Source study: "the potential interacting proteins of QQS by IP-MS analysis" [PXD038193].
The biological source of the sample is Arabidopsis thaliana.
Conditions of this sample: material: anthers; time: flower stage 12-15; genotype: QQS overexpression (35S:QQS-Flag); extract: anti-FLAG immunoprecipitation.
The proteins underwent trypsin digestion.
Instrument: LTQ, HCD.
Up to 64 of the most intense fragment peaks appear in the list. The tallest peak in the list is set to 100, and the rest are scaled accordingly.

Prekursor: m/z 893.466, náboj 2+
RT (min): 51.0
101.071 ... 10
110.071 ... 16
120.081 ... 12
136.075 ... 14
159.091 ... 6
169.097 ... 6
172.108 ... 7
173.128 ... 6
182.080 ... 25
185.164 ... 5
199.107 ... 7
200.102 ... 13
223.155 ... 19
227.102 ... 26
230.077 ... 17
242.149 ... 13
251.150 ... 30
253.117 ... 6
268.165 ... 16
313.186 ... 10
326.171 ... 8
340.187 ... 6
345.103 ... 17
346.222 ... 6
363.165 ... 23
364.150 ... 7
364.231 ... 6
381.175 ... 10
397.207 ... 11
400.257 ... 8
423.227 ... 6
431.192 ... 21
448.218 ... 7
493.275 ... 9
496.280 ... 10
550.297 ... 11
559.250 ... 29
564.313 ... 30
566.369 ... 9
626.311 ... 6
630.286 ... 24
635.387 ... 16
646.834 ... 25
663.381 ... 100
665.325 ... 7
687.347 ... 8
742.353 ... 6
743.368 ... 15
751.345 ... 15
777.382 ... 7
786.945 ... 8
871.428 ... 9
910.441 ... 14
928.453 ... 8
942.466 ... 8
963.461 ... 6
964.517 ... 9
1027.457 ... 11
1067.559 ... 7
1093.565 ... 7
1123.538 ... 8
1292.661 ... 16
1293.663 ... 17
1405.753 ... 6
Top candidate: HILEAVPGFEQAIQAY
Match probability: 99%
Calculated monoisotopic mass: 1784.9097 Da
Share of listed intensity explained: 66%
Backbone bonds with an ion: 11 of 15
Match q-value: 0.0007
Neutral mass: 1784.917 Da
Peptide ends: one end was not made by the enzyme
Residues whose order the peaks leave open: H1-I2, P7-F9, Q11-A12
Fragment annotation:
101.071 → Imm-Q
110.071 → Imm-H
120.081 → Imm-F
136.075 → Imm-Y
172.108 → int(QA-28)
182.080 → y_1
200.102 → int(QA)
223.155 → a_2
242.149 → int(IQ)
251.150 → b_2
253.117 → y_2
268.165 → int(AVP)
313.186 → int(QAI)
346.222 → b_3-18
363.165 → y_3-18
364.150 → y_3-17
364.231 → b_3
381.175 → y_3
397.207 → int(EAVP)
431.192 → int(PGFE)
493.275 → b_4
559.250 → int(PGFEQ)
564.313 → b_5
630.286 → int(PGFEQA)
635.387 → a_6
646.834 → b_12^2+
663.381 → b_6
964.517 → b_9
1093.565 → b_10
1123.538 → y_10
1292.661 → b_12
1293.663 → b_12 13C
1405.753 → b_13